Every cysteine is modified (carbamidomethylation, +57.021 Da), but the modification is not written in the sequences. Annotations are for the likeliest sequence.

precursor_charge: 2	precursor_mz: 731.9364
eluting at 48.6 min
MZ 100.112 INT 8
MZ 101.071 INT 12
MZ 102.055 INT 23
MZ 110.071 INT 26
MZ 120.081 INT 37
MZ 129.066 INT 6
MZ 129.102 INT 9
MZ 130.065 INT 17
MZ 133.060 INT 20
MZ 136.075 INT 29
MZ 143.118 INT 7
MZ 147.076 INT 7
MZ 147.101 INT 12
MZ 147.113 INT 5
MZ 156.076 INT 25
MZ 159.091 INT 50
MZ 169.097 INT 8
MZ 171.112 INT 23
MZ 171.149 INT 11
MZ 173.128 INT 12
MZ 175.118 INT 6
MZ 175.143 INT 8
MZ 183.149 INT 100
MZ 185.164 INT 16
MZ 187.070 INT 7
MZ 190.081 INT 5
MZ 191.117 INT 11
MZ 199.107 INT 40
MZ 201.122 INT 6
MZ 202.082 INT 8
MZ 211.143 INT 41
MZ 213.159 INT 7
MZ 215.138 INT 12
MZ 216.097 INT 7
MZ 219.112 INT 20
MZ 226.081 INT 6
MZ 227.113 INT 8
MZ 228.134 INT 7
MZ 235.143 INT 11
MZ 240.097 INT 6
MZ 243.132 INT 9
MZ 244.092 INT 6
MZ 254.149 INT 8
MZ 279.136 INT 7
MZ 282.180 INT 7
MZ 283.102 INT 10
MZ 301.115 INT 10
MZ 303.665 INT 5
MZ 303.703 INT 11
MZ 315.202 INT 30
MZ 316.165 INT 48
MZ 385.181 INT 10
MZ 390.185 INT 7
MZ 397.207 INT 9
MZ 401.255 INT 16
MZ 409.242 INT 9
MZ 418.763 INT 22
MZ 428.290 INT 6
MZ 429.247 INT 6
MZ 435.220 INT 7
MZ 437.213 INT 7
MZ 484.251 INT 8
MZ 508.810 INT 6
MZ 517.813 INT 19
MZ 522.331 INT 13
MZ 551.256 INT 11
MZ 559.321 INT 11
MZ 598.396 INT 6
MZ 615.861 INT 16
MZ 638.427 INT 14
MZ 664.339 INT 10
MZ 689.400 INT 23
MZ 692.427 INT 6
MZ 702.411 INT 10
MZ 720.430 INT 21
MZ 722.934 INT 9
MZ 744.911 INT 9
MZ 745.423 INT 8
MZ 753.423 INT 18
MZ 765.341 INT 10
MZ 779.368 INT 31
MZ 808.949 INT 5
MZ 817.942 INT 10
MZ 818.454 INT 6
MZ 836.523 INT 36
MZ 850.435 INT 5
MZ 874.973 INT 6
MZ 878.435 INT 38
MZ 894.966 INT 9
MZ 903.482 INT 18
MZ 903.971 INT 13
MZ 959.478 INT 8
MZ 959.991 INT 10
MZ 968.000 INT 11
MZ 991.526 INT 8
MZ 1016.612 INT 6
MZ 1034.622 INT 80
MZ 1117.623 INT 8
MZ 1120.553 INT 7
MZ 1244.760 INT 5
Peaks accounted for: 147.11 is y1 +K, 315.20 is y3 +PA, 428.29 is y4 +I, 638.43 is y6 +PI, 836.52 is y8 +PT, 418.76 is y8^2, 1034.62 is y10 +PT, 517.81 is y10^2, 1244.76 is y12 +PI, 219.11 is b2 +FA, 316.17 is b3 +P, 429.25 is b4 +I, 129.10 is y1-H2O, 201.12 is y2-NH3, 1016.61 is y10-H2O, 508.81 is y10-H2O^2, 191.12 is a2, 401.26 is a4, 722.93 is prec-H2O^2, 282.18 is internal API, 397.21 is internal PTPT, 409.24 is internal PIPT, 522.33 is internal PTPII, 120.08 is Imm-F
Best candidate: FAPIPTPTPIIPAK (confidence 0.99)
PTMs: none | Monoisotopic mass: 1461.8595 Da | Share of listed intensity explained: 29% | Backbone bonds with an ion: 8 of 13 | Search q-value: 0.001 | Peptide ends: one end was not made by the enzyme | Order not shown by the fragments: F1-A2, P5-T6, P7-T8, P9-I10, P12-A13

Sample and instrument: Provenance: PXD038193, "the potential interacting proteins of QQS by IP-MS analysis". Sample species: Arabidopsis thaliana. The enzyme used for digestion was trypsin. Acquired on LTQ with HCD.